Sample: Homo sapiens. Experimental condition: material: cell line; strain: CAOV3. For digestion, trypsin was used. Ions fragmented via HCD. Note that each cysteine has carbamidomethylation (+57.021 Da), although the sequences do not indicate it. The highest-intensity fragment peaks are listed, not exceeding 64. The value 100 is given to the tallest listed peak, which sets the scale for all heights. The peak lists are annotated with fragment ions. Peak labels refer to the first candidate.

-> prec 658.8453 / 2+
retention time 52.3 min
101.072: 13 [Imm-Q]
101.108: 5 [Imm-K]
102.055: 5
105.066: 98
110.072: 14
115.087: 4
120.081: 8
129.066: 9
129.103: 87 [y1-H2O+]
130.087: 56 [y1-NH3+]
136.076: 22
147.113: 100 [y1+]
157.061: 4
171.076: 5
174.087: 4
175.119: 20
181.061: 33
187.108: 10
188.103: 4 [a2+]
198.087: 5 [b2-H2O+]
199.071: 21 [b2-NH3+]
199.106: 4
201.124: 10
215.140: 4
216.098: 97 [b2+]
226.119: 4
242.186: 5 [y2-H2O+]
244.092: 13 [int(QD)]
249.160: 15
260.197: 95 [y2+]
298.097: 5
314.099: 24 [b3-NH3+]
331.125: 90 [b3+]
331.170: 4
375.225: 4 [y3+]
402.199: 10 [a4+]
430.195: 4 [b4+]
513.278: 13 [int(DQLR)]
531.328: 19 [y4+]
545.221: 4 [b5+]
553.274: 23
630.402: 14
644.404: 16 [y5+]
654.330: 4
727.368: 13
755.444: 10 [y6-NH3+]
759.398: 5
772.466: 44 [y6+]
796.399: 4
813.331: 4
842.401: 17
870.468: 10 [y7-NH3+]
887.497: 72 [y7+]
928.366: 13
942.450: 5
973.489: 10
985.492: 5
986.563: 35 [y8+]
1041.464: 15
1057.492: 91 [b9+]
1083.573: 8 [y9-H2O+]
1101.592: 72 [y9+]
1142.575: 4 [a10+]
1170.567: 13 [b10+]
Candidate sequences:
1. SQDVDQLRDIK [0.99]
Mods: none | Formula: C54H93N17O21 | Calculated mass: 1315.6732 Da | Precursor mass error: +2.2 ppm | Share of listed intensity explained: 72% | Source protein: Sister chromatid cohesion protein PDS5 homolog A (PDS5A, Q29RF7) | Location: 1018-1028